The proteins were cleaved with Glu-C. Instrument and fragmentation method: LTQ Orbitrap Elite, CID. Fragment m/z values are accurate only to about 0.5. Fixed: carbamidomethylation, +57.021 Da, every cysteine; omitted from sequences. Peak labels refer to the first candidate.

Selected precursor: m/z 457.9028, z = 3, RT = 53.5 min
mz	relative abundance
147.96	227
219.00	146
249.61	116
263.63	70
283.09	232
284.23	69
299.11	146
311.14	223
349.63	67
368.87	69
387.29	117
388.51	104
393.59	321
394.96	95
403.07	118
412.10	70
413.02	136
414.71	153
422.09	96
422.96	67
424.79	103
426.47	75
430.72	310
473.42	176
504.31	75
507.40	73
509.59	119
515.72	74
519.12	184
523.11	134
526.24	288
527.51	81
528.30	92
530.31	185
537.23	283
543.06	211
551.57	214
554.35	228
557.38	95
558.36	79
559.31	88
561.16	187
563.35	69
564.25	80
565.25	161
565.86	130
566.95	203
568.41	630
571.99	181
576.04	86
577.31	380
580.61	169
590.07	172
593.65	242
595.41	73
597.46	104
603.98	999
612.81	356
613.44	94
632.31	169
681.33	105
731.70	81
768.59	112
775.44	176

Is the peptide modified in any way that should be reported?
Yes. The peptide carries the following: oxidation on M3.

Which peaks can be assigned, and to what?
{"b11-H2O²⁺": 603.98, "b10-H2O²⁺": 568.41, "b10²⁺": 577.31, "b11²⁺": 612.81, "b4": 526.24, "y1": 147.96, "y7": 775.44, "y2": 219.00, "b5²⁺": 299.11, "b3": 413.02, "b5": 597.46, "y5": 559.31, "b4²⁺": 263.63, "b6²⁺": 349.63}

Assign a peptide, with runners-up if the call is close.
HQM(+15.99)IATDKLVAE, probability 98%